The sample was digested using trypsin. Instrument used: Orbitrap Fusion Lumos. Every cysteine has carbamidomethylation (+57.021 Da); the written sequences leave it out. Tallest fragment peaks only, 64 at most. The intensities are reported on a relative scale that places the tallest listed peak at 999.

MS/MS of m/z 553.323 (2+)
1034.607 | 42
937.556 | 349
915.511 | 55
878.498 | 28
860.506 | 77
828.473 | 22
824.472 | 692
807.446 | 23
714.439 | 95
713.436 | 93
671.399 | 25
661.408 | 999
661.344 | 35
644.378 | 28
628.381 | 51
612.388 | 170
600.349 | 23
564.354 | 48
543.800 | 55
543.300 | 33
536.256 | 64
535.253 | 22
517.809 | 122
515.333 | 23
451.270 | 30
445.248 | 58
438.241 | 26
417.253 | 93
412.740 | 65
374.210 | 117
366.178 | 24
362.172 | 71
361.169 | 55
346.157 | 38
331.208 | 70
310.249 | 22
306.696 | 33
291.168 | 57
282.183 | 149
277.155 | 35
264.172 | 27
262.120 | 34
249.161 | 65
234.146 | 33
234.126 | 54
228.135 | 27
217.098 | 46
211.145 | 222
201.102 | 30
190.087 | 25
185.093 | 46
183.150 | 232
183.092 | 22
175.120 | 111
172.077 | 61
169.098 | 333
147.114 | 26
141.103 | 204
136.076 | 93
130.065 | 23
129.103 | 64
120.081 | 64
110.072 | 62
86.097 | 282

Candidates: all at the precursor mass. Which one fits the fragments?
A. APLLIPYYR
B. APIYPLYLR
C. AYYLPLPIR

APIYPLYLR, choice B. The matched b and y ions number 8 for A, 13 for B and 3 for C.

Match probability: 0.99
What each peak is:
175.120  y1 +R
451.270  y3 +YL
564.354  y4 +L
661.408  y5 +P
331.208  y5 2+
824.472  y6 +Y
412.740  y6 2+
937.556  y7 +I
1034.607  y8 +P
517.809  y8 2+
169.098  b2 +AP
282.183  b3 +I
445.248  b4 +Y
644.378  y5-NH3
807.446  y6-NH3
264.172  b3-H2O
141.103  a2
417.253  a4
183.150  int PI-CO
211.145  int PI
249.161  int IY-CO
277.155  int IY
374.210  int PIY
86.097  imm L/I
136.076  imm Y